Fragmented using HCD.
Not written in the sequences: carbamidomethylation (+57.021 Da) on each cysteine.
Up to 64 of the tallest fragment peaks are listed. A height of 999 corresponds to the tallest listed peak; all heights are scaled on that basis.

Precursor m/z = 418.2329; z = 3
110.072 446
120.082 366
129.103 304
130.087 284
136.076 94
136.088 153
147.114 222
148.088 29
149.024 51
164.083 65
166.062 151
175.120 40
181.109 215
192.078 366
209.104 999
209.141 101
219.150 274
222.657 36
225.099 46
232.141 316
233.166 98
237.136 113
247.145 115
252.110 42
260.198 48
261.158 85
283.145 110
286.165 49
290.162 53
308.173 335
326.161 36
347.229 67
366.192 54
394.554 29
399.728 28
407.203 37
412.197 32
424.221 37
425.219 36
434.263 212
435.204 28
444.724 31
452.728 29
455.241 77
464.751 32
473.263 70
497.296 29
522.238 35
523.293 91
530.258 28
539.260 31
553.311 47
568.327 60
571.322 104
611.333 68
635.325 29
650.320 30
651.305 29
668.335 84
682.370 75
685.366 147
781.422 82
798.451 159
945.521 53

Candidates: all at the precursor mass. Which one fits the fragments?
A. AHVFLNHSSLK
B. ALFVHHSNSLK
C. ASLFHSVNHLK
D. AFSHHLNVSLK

A, which is AHVFLNHSSLK. How many b and y ions does each candidate match? 16 for A, 5 for B, 2 for C and 3 for D.

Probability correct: 0.99
Assignments:
110.072,imm H
120.082,imm F
129.103,y1-H2O
130.087,y1-NH3
147.114,y1
181.109,a2
209.104,b2
209.141,internal HV-CO
219.150,internal VF-CO
225.099,internal HS
233.166,internal FL-CO
237.136,internal HV
247.145,internal VF
252.110,internal NH
260.198,y2
261.158,internal FL
286.165,y5^2
290.162,b3-H2O
308.173,b3
347.229,y3
394.554,y10^3
399.728,y7^2
425.219,internal HSSL
434.263,y4
455.241,b4
464.751,y8-NH3^2
473.263,y8^2
553.311,y5-H2O
568.327,b5
571.322,y5
668.335,y6-NH3
682.370,b6
685.366,y6
781.422,y7-NH3
798.451,y7
945.521,y8